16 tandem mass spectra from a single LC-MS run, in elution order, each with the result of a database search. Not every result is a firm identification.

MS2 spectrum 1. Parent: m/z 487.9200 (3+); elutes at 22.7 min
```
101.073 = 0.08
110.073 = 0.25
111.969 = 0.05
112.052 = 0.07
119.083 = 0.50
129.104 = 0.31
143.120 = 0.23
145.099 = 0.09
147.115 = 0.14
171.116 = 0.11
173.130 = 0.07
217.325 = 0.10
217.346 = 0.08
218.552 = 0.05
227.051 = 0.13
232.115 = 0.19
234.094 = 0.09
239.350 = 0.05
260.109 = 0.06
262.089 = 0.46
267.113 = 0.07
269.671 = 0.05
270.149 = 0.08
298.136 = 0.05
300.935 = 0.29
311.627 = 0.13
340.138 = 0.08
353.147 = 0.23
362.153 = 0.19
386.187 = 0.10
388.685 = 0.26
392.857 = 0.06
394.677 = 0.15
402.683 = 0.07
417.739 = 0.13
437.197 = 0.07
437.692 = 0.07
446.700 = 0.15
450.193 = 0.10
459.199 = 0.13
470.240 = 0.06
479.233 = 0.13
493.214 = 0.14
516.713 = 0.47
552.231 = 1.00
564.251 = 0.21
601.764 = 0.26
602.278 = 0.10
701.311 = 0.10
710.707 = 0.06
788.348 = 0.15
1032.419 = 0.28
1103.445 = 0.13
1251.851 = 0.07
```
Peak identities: no assignments
Potential peptides: unknown

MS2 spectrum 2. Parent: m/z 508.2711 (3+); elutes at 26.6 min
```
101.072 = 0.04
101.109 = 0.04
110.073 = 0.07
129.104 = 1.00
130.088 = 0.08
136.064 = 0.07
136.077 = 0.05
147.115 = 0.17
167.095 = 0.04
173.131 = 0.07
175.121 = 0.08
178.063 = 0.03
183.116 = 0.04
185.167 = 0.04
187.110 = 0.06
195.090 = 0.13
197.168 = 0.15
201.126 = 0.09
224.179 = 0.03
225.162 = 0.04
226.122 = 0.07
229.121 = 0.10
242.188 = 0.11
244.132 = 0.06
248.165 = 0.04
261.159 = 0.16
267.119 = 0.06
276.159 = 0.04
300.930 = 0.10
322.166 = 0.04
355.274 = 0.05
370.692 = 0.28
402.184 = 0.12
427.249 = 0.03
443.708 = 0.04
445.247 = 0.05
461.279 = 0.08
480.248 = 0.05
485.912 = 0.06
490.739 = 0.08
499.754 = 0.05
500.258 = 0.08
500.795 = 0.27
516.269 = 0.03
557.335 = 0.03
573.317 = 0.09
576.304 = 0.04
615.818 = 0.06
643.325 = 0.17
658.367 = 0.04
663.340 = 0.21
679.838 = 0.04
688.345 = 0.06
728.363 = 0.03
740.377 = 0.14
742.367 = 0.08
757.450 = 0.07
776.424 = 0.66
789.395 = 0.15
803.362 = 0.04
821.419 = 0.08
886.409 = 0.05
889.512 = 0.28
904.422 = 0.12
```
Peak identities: no assignments
Potential peptides: none found

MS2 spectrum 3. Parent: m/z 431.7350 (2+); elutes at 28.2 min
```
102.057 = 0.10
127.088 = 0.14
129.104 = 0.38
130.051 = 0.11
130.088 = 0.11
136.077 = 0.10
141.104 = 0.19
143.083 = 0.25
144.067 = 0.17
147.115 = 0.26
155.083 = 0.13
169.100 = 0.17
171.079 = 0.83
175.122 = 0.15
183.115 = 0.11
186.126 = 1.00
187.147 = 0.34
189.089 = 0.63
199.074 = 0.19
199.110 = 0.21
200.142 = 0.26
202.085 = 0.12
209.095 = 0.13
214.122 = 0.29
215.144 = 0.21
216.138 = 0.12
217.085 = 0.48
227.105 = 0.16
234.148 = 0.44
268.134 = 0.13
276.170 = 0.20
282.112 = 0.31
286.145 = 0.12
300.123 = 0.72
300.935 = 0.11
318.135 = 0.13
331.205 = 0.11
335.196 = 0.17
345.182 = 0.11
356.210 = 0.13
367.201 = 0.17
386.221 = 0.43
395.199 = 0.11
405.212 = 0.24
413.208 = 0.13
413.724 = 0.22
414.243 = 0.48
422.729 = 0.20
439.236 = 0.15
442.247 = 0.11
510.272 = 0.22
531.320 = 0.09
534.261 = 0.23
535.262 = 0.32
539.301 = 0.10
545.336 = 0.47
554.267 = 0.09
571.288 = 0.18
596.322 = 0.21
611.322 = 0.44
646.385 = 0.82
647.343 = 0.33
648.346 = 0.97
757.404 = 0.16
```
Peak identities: no assignments
Potential peptides: no peptide assigned

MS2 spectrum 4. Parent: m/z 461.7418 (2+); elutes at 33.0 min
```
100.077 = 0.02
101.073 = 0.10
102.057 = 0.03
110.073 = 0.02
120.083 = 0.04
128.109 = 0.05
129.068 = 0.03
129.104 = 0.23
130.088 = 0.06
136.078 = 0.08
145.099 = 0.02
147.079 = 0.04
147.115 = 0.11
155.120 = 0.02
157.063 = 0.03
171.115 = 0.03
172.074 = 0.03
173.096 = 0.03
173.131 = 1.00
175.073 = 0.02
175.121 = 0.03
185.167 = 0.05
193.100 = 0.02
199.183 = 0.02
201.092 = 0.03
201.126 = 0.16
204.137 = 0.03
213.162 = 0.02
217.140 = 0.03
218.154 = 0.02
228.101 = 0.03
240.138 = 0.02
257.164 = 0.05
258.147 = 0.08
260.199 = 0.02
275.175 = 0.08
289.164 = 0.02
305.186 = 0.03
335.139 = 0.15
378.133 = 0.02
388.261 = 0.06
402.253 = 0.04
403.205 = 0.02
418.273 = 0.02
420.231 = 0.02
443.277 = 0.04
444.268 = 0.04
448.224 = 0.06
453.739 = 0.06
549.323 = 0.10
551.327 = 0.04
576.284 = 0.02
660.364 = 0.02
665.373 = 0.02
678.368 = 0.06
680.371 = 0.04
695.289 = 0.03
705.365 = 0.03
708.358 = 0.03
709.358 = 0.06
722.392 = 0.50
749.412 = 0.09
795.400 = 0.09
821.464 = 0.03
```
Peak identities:
- y1, 147.115
- y2, 260.199
- y3, 388.261
- y4, 551.327
- y5, 665.373
- y1-H2O, 129.104
- y1-NH3, 130.088
- a1, 101.073
- immonium E, 102.057
- immonium Y, 136.078
Potential peptides:
1. QENYQLK: 0.85
Explained intensity: 17% | Order not fixed by the main ion series: Q1-E2
Further peaks fit a co-eluting peptide: KDFDLTGK [z=2] - y2 204.137, y3 305.186, y4 418.273, y6 680.371, y7 795.400

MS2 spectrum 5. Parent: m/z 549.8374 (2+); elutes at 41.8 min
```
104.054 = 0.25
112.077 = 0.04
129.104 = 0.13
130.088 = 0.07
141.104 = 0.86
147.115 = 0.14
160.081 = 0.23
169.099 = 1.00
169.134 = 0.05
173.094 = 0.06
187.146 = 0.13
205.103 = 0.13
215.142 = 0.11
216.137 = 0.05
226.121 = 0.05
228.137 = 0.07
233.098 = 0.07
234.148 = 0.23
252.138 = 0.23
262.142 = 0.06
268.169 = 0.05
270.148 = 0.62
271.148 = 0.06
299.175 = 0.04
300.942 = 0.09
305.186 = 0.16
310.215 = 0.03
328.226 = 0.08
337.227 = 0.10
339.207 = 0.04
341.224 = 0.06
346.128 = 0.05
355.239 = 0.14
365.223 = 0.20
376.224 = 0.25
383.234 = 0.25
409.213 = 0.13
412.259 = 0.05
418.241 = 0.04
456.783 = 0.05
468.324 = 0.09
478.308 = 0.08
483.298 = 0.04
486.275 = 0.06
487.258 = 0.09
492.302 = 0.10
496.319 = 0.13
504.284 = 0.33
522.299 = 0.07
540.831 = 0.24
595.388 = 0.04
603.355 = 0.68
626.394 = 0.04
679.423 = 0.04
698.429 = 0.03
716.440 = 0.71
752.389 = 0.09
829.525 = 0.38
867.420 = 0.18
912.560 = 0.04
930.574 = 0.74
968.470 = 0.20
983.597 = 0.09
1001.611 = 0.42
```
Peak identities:
- y1, 147.115
- y2, 234.148
- y3, 305.186
- y4, 376.224
- y5, 504.284
- y6, 603.355
- y7, 716.440
- y8, 829.525
- y9, 930.574
- y10, 1001.611
- b2, 169.099
- b3, 270.148
- b4, 383.234
- b5, 496.319
- b6, 595.388
- y1-H2O, 129.104
- y1-NH3, 130.088
- y2-H2O, 216.137
- y5-H2O, 486.275
- y5-NH3, 487.258
- y7-H2O, 698.429
- y9-H2O, 912.560
- y9-H2O++, 456.783
- y10-H2O, 983.597
- y10-H2O++, 492.302
- b3-H2O, 252.138
- b4-H2O, 365.223
- b5-H2O, 478.308
- a2, 141.104
- a4, 355.239
- a5, 468.324
- parent-H2O++, 540.831
- int(AT), 173.094
- int(TL-CO), 187.146
- int(TL), 215.142
- int(VQ), 228.137
- int(VQA), 299.175
- int(TLL-H2O), 310.215
- int(TLL), 328.226
- int(LVQ), 341.224
- int(LVQA), 412.259
Potential peptides:
1. PATLLVQAASK: 0.90
Explained intensity: 82% | Order not fixed by the main ion series: none

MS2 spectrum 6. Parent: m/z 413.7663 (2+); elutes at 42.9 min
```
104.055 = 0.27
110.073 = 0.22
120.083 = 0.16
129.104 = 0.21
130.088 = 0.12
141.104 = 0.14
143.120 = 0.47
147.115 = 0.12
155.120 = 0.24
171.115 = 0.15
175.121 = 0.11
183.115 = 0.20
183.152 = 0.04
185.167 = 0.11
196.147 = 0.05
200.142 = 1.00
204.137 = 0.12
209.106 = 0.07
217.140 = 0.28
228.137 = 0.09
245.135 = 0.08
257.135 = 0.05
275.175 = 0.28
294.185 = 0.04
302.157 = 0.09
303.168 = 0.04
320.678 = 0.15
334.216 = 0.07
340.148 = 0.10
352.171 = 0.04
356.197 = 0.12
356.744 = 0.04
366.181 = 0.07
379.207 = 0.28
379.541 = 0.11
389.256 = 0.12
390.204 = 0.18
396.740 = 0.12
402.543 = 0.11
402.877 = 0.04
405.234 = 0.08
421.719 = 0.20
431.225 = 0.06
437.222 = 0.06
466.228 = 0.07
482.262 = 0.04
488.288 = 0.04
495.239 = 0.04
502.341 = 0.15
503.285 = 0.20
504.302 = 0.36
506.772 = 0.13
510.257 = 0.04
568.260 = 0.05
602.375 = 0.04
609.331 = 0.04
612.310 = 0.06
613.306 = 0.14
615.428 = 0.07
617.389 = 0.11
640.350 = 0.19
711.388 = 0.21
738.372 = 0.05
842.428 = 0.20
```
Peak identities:
- y1, 175.121
- y3, 389.256
- y4, 502.341
- y5, 615.428
- y6++, 356.744
Potential peptides:
1. NPIITIR: 0.85
Explained intensity: 6% | Order not fixed by the main ion series: T5-I6
Further peaks fit a co-eluting peptide: NIGIMAHIDAGK [z=3] - y1 147.115, y2 204.137, b2 228.137, y3 275.175, y4 390.204, y5 503.285, y6 640.350, y7 711.388, y8 842.428

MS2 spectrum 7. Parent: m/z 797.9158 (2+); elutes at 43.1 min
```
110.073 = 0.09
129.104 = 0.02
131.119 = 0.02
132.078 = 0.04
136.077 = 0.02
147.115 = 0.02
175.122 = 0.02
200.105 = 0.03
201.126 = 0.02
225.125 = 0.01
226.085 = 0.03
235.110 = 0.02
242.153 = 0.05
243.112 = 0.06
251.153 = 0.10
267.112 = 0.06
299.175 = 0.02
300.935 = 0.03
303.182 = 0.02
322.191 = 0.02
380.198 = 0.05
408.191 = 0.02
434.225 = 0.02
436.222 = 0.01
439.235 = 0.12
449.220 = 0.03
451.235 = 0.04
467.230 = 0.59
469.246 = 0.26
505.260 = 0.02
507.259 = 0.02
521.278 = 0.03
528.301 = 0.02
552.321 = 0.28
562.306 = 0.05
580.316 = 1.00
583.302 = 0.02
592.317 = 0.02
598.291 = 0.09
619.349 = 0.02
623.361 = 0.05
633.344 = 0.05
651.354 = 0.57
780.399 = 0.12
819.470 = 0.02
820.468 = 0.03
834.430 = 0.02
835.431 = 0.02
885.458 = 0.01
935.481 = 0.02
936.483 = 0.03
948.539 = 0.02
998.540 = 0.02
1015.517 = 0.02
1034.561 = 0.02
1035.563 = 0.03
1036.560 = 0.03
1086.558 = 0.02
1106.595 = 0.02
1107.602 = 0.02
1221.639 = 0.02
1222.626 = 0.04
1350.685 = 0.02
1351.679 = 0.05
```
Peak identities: no assignments
Potential peptides: no reliable match

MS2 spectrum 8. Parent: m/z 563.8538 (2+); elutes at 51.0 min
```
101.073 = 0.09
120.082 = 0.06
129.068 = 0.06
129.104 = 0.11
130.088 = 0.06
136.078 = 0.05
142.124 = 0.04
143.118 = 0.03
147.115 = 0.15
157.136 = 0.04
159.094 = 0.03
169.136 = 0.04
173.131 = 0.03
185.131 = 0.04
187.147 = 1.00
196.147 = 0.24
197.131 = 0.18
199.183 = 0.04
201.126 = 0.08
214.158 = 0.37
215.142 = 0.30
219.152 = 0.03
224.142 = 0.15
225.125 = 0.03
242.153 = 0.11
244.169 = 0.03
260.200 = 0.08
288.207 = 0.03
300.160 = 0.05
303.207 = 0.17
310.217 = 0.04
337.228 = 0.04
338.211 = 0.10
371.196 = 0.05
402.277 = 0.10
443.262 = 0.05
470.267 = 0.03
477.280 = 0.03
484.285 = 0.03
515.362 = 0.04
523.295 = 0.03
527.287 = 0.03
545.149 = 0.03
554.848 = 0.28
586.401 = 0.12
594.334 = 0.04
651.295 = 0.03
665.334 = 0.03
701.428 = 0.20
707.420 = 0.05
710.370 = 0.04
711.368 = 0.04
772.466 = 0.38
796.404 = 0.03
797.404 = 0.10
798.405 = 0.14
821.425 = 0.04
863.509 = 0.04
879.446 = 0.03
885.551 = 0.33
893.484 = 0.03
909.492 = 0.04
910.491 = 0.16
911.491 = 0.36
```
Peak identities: no assignments
Potential peptides: not identified

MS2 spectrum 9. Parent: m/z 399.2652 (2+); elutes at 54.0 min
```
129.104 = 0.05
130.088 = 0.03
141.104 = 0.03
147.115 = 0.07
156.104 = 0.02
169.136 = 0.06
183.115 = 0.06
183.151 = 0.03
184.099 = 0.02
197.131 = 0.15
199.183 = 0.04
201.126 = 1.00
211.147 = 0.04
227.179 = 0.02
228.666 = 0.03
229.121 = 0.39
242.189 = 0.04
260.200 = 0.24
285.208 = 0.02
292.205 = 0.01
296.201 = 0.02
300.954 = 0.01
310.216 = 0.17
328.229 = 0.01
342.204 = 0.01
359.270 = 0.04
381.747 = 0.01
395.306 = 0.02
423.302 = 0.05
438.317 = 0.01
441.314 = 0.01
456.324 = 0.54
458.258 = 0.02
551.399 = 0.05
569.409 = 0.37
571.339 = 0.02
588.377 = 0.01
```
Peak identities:
- y1, 147.115
- y2, 260.200
- y3, 359.270
- y4, 456.324
- y4++, 228.666
- y5, 569.409
- y5++, 285.208
- b2, 229.121
- b3, 342.204
- y1-H2O, 129.104
- y1-NH3, 130.088
- y2-H2O, 242.189
- a2, 201.126
- int(PV-CO), 169.136
- int(LP-CO), 183.151
- int(PV), 197.131
- int(LL-CO), 199.183
- int(LP), 211.147
- int(LL), 227.179
- int(LPV), 310.216
- int(LLPV), 423.302
Potential peptides:
1. DLLPVLK: 0.80

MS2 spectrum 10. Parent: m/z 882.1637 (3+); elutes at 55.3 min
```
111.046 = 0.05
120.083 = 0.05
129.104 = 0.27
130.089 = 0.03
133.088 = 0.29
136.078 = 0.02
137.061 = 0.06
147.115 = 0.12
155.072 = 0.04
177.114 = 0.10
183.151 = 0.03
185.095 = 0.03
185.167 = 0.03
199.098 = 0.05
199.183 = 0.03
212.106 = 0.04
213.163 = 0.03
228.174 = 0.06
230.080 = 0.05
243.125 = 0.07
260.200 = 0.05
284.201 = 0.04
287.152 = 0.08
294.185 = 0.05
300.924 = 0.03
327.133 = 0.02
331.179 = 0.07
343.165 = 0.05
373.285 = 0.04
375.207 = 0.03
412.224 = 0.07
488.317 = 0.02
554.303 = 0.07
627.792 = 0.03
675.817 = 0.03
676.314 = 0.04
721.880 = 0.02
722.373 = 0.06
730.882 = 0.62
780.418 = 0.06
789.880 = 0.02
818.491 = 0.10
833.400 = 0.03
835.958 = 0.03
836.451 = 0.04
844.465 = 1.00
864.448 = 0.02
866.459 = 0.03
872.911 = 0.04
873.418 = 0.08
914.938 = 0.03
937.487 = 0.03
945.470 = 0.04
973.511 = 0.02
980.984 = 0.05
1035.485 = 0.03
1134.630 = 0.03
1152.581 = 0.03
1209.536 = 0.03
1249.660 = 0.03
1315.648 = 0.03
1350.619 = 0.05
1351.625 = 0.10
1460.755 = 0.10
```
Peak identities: no assignments
Potential peptides: unknown

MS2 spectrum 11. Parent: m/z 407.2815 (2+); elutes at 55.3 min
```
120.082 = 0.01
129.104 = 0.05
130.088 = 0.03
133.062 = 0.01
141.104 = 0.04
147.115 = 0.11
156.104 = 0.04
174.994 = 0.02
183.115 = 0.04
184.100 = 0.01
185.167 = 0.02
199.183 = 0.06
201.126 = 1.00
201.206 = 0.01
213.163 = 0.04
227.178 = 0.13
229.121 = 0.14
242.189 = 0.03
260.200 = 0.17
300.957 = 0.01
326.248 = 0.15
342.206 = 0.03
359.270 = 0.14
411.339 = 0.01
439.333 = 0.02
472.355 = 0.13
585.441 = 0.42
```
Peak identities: no assignments
Potential peptides: not identified

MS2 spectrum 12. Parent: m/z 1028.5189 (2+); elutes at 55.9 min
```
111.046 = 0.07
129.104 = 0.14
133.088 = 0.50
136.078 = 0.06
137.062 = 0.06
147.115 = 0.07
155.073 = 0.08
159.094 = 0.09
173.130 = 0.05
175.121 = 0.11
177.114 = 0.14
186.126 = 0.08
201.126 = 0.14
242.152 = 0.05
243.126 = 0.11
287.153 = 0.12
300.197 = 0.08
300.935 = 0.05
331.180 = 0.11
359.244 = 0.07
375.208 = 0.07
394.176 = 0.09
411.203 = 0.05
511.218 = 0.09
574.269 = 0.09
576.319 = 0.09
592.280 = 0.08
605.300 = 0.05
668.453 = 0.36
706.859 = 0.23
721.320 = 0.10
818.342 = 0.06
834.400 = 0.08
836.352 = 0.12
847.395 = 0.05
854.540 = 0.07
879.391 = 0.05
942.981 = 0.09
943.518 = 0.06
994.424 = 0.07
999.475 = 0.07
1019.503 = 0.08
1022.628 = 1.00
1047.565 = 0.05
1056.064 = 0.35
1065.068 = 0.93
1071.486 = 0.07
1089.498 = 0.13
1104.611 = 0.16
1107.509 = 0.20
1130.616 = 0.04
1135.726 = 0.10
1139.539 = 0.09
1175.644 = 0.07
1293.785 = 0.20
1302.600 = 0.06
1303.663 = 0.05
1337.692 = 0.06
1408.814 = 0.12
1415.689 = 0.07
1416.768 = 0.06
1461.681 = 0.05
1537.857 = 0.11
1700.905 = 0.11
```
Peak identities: no assignments
Potential peptides: unidentified

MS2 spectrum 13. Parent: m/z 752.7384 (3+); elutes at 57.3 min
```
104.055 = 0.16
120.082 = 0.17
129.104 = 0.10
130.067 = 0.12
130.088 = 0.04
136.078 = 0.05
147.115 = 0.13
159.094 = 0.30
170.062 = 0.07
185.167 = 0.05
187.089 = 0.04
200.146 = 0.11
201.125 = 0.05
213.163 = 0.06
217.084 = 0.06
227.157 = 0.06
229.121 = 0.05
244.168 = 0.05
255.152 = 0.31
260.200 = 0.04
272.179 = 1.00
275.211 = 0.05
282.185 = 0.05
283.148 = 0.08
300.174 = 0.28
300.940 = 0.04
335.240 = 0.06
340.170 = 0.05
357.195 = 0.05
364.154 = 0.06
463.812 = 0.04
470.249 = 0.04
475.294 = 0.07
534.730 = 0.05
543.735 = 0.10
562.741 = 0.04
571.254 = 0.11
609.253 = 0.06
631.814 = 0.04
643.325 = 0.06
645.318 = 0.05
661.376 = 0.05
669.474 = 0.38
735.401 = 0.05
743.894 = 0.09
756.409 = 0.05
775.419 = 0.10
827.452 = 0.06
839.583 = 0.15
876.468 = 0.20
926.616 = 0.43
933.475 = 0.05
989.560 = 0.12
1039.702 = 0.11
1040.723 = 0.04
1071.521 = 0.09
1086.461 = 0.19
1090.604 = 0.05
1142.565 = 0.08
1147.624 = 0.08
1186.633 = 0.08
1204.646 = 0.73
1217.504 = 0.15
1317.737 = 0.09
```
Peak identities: no assignments
Potential peptides: no reliable match

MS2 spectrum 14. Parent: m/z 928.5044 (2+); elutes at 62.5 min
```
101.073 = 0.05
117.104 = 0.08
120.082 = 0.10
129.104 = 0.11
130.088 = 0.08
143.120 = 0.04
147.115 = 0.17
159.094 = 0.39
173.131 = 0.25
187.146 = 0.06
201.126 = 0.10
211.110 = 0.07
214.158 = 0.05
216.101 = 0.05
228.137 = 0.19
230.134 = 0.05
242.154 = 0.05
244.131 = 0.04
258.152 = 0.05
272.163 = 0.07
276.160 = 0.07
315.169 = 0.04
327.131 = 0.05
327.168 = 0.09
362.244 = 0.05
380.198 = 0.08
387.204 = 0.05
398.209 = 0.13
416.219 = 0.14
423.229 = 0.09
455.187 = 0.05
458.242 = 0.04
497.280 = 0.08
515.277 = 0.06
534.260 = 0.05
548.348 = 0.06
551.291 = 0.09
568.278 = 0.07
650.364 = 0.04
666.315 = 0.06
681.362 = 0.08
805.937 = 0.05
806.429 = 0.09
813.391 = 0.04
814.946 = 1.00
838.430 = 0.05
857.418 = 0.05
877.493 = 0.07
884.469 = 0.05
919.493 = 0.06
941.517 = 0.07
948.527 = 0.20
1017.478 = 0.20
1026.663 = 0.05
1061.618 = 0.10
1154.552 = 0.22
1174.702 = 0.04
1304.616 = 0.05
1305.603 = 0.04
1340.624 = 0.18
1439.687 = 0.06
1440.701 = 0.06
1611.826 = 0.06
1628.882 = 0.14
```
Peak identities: no assignments
Potential peptides: unassigned

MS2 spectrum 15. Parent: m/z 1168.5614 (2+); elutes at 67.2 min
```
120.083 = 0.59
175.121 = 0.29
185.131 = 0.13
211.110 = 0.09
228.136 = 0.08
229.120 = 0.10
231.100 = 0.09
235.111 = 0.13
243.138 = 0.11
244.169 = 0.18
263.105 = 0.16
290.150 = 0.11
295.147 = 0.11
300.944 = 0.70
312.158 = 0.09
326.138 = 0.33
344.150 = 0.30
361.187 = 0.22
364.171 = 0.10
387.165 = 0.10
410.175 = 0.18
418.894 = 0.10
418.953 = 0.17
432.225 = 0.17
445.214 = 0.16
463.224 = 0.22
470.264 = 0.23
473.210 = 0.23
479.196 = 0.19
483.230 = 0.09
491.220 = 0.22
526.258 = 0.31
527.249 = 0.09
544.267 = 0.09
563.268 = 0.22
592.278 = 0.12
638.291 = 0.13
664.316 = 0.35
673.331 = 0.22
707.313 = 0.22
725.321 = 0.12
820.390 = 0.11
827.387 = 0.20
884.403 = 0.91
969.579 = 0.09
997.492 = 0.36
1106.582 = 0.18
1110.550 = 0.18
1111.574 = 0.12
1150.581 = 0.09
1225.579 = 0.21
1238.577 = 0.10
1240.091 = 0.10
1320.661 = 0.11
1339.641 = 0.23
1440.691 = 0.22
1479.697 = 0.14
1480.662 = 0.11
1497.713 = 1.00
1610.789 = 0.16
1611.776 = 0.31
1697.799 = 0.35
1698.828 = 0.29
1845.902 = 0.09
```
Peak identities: no assignments
Potential peptides: no peptide assigned

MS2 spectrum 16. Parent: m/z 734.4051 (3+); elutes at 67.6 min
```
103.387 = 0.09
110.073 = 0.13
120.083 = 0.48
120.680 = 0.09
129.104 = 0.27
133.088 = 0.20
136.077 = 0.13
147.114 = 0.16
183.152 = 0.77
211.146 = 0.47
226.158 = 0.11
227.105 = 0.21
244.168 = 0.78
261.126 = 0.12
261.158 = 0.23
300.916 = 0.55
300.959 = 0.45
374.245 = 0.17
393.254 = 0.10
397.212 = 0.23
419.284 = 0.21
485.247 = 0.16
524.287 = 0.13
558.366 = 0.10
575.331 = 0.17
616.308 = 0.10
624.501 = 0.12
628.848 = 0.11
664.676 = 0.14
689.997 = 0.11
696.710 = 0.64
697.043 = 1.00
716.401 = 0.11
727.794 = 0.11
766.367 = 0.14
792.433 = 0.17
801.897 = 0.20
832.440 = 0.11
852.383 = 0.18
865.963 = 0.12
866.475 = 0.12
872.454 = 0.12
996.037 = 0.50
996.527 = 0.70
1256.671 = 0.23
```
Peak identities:
- y1, 147.114
- y2, 261.158
- y3, 374.245
- y4++, 244.168
- y5, 558.366
- y11, 1256.671
- y11++, 628.848
- y14++, 792.433
- y15++, 865.963
- y17++, 996.037
- y18+++, 696.710
- b2, 211.146
- y1-H2O, 129.104
- a2, 183.152
- immonium H, 110.073
- immonium F, 120.083
- immonium Y, 136.077
- y18+++ iso1, 697.043
Potential peptides:
1. LPPYFDIVHFDDIAAILNK: 0.98
Explained intensity: 56% | Order not fixed by the main ion series: P3-Y4, D6-V8, H9-A14

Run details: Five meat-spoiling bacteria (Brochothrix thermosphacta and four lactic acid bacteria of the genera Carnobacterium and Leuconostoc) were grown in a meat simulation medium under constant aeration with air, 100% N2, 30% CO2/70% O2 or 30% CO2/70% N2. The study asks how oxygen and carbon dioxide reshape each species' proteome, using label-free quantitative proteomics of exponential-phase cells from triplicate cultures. Sample details: material: bacterial cells; medium: meat simulation medium; time: exponential growth phase. The protease used was trypsin. Acquired on Q Exactive HF-X with HCD.